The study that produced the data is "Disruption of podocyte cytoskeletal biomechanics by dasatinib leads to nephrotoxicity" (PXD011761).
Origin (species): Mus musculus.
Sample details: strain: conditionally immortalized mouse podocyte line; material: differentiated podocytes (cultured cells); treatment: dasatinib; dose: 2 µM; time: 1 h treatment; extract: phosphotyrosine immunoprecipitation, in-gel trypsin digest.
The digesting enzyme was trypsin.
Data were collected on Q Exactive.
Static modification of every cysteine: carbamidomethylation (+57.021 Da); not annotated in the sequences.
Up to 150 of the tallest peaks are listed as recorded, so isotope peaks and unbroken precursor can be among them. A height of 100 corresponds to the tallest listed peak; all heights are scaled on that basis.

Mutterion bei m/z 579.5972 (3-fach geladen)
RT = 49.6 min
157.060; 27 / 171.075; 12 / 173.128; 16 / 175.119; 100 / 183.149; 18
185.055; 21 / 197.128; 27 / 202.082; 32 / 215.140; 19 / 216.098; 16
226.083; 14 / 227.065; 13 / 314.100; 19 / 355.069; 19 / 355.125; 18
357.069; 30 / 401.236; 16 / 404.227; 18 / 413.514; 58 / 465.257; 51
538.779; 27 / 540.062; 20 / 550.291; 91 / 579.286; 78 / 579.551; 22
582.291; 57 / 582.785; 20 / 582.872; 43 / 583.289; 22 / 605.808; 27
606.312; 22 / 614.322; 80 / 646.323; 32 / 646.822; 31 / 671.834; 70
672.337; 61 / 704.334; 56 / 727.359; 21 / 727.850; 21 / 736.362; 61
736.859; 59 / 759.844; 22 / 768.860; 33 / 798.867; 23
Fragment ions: {"175.119": "y1", "550.291": "y9-CH4SO 2+", "614.322": "y10-CH4SO 2+", "582.291": "y9 2+", "465.257": "y7 2+", "202.082": "b2", "646.323": "y10 2+", "646.822": "y10 2+ isotope", "538.779": "y8 2+", "759.844": "y12-NH3 2+", "185.055": "b2-NH3", "314.100": "b3-NH3"}
Top hit: SNEDQSM(ox)GNWQIRR (confidence 90%)
Monoisotopic mass: 1735.7696 Da; Cleavages seen: 6 of 13; Protein match: Prelamin-A/C (Lmna, P48678); Observed mass: 1735.770 Da; Residues the ladder does not order: S1-N2, E3-D4, G8-R13